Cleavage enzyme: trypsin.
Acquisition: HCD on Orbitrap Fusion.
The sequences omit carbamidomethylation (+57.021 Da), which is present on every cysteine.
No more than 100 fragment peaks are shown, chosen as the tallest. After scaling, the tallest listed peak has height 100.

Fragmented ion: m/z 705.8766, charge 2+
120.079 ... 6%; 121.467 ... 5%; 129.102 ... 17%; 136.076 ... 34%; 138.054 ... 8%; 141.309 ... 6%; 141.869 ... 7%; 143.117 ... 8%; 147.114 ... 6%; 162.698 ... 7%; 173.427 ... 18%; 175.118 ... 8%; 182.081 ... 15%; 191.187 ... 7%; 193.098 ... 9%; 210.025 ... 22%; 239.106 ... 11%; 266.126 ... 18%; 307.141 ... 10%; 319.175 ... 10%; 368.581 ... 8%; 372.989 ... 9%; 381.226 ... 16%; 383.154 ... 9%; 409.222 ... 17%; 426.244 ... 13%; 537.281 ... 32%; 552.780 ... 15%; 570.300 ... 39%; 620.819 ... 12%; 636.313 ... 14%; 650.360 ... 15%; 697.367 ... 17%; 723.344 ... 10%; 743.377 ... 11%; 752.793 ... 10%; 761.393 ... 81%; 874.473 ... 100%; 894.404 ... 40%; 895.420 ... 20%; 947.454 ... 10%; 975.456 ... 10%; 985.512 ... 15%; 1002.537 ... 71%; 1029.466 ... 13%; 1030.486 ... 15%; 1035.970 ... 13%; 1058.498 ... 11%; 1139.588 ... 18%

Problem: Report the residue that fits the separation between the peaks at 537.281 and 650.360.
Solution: The spacing of 113.079 matches leucine or isoleucine (L/I), whose residue mass is 113.084.

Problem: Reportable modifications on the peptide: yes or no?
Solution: Modifications to report: none.

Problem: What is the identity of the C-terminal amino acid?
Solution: R (arginine).

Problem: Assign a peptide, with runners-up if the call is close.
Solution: GLTHQLGGLSQGSR
Certainty: 0.99

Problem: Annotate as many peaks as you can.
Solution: 175.118: y1 +R, 319.175: y3 +GS, 761.393: y8, 874.473: y9 +L, 1002.537: y10 +Q, 1139.588: y11 +H, 570.300: y11^2, 620.819: y12^2 +T, 409.222: b4, 537.281: b5 +Q, 650.360: b6 +L, 743.377: y8-H2O, 985.512: y10-NH3, 143.117: a2, 381.226: a4, 697.367: precursor-NH3^2, 266.126: internal HQ

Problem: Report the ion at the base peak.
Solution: m/z 874.473 represents y9, namely the last 9 residues (LGGLSQGSR), charge 1+.

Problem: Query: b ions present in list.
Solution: b4, b5 and b6.

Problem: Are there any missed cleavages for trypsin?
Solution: No, none.

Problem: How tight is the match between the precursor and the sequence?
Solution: The expected m/z is 705.8760, making the error +0.8 ppm.